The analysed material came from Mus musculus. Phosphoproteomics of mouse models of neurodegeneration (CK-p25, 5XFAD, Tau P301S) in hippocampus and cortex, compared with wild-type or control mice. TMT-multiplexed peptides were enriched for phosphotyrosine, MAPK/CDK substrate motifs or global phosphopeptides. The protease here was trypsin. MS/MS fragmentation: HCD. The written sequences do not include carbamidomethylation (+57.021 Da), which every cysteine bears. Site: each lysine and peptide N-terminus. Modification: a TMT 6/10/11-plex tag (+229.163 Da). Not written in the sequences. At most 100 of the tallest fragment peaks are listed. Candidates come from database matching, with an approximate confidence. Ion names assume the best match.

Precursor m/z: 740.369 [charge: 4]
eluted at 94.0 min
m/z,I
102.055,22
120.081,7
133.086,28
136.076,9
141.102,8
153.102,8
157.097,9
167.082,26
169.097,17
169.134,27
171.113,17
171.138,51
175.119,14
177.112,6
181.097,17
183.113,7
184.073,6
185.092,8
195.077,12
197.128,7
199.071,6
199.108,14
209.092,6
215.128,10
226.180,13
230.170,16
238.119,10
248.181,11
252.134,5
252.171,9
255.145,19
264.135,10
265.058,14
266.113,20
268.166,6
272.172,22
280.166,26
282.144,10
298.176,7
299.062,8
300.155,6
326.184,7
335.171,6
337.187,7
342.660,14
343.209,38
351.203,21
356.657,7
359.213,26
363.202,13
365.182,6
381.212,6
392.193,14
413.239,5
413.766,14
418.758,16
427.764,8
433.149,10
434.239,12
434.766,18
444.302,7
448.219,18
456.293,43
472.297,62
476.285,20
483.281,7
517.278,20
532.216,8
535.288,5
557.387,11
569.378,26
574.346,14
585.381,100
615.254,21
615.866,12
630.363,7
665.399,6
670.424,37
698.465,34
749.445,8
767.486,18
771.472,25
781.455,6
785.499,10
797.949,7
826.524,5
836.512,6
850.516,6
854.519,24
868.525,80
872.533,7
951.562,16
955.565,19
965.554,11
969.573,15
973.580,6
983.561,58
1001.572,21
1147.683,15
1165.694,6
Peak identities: b3 (585.381) | y8 (868.525) | b2 (472.297) | b7-H2O (983.561) | y4 (456.293) | y3 (343.209) | y6 (670.424) | b4 (698.465) | int(PV-CO) (169.134) | y5 (569.378) | b1 (359.213) | y7 (771.472) | b6-H2O (854.519) | immonium E (102.055) | y2 (272.172) | b7 (1001.572) | y9-H3PO4^2 (476.285) | y2-NH3 (255.145) | b5-H2O (767.486) | y8^2 (434.766) | int(PT-H2O) (181.097) | int(PA) (169.097) | int(AV) (171.113) | tag ion (230.170) | y9-H3PO4 (951.562) | y11-H3PO4 (1147.683) | int(PT) (199.108) | int(PS(ph)) (265.058) | y1 (175.119) | y11-H3PO4^2 (574.346) | a3 (557.387) | int(PTT-H2O) (282.144) | b5 (785.499) | int(PS(ph)PA) (433.149) | int(PS(ph)PAV) (532.216) | int(PA-CO) (141.102) | a2 (444.302) | int(PV) (197.128) | y3-NH3 (326.184) | b6 (872.533) | int(PTT) (300.155) | y8-H2O (850.516) | a7 (973.580) | int(PAV) (268.166) | int(PTTL) (413.239)
Candidate: ELILSSEPS(ph)PAVT(ph)PVT(ph)PTTLIAPR, very likely
Intensity explained: 61%
Bond coverage: 15 of 23
Protein match: Sorting nexin-2 (Snx2, Q9CWK8)
Residues: 89-112
Organism: Mus musculus
Observed mass: 2957.447 Da
Residues whose order the peaks leave open: P8-T16